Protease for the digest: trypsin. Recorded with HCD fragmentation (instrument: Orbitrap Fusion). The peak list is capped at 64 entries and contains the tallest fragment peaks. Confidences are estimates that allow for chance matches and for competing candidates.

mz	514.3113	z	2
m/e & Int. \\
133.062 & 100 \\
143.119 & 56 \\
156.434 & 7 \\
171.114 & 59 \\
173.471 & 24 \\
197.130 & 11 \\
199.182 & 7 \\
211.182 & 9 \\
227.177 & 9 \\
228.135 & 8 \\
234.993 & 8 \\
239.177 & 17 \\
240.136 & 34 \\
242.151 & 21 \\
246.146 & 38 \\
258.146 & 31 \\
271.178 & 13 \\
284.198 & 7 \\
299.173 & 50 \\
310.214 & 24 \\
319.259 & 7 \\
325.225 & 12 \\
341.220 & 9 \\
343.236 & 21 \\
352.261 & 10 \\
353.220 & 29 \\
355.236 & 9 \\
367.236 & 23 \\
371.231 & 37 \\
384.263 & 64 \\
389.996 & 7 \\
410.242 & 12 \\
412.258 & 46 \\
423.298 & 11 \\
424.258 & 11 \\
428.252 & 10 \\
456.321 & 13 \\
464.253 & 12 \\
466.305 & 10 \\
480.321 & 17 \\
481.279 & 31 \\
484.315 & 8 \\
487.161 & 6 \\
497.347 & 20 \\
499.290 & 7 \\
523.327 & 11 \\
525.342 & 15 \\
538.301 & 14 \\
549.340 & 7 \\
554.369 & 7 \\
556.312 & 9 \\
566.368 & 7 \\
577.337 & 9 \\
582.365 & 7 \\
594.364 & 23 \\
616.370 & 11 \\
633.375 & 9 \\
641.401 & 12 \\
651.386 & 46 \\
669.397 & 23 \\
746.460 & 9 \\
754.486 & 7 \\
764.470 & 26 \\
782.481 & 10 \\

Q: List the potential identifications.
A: GLAGILGSIIGG, confident, 99%

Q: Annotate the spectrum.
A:
- 133.062: y2+
- 143.119: a2+
- 171.114: b2+
- 199.182: internal-IL-CO
- 227.177: internal-IL
- 228.135: y3-H2O+
- 240.136: internal-LGS-H2O
- 242.151: b3+
- 246.146: y3+
- 258.146: internal-LGS
- 271.178: a4+
- 284.198: internal-GIL
- 299.173: b4+
- 341.220: y4-H2O+
- 355.236: internal-LAGI
- 371.231: internal-ILGS
- 384.263: a5+
- 412.258: b5+
- 428.252: y5-H2O+
- 497.347: a6+
- 525.342: b6+
- 554.369: a7+
- 582.365: b7+
- 616.370: y7+
- 641.401: a8+
- 651.386: b8-H2O+
- 669.397: b8+
- 754.486: a9+
- 764.470: b9-H2O+
- 782.481: b9+

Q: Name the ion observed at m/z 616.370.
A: Assignment for m/z 616.370: y7+, i.e. the last 7 residues (LGSIIGG), charge 1+.

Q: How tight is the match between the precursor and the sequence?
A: We calculate m/z 514.3109, so the error is +0.7 ppm.

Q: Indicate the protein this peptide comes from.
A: Putative hydroxylamine oxidoreductase hao (hao, Q1Q5N7, Kuenenia stuttgartiensis), residues 553 to 564.